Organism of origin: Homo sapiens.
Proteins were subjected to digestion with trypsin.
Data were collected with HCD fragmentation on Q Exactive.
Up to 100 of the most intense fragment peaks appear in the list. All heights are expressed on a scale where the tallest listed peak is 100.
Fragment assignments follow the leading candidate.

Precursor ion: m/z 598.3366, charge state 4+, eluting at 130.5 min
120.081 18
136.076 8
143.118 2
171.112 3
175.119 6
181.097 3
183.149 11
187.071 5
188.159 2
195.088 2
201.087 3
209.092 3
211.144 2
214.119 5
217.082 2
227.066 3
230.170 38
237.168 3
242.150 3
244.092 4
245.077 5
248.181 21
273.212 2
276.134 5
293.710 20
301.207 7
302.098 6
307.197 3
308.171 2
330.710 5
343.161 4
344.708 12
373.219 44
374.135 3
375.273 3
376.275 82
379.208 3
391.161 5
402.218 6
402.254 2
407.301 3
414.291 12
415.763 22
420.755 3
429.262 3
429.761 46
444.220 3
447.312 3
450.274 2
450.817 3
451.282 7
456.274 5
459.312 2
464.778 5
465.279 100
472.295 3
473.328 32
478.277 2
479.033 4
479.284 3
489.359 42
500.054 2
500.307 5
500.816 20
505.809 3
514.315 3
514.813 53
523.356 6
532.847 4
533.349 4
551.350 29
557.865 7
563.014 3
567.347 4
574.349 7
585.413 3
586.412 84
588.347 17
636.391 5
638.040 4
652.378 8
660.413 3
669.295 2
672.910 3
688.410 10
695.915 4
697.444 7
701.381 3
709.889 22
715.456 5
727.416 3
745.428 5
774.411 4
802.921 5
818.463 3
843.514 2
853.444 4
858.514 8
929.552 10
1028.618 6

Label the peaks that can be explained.
376.275 y1 | 489.359 y2 | 586.412 y3 | 293.710 y3²⁺ | 715.456 y4 | 843.514 y6 | 301.207 b1 | 414.291 b2 | 551.350 b3 | 688.410 b4 | 344.708 b4²⁺ | 745.428 b5 | 373.219 b5²⁺ | 858.514 b6 | 429.761 b6²⁺ | 929.552 b7 | 465.279 b7²⁺ | 1028.618 b8 | 514.813 b8²⁺ | 588.347 b9²⁺ | 652.378 b10²⁺ | 709.889 b11²⁺ | 774.411 b12²⁺ | 802.921 b13²⁺ | 697.444 y4-H2O | 727.416 b5-H2O | 420.755 b6-H2O²⁺ | 456.274 b7-H2O²⁺ | 505.809 b8-H2O²⁺ | 701.381 b11-NH3²⁺ | 273.212 a1 | 523.356 a3 | 660.413 a4 | 143.118 int(GL-CO) | 171.112 int(GL) | 183.149 int(PL-CO) | 187.071 int(EG) | 195.088 int(HG) | 201.087 int(AE) | 211.144 int(PL) | 217.082 int(DE-CO) | 227.066 int(DE-H2O) | 242.150 int(GLA) | 244.092 int(QD) | 245.077 int(DE) | 276.134 int(FQ) | 302.098 int(DEG) | 308.171 int(HGL) | 379.208 int(HGLA) | 391.161 int(FQD) | 120.081 imm(F) | 230.170 intact tag

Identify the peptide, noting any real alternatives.
[TMT6plex]-ALHHGLAVFQDEGAEPLK[TMT6plex]
Confidence: 99%
Competing matches: -

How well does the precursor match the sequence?
The calculated m/z comes out at 598.3363, for an error of +0.6 ppm.

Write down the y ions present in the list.
y1, y2, y3, y4 and y6.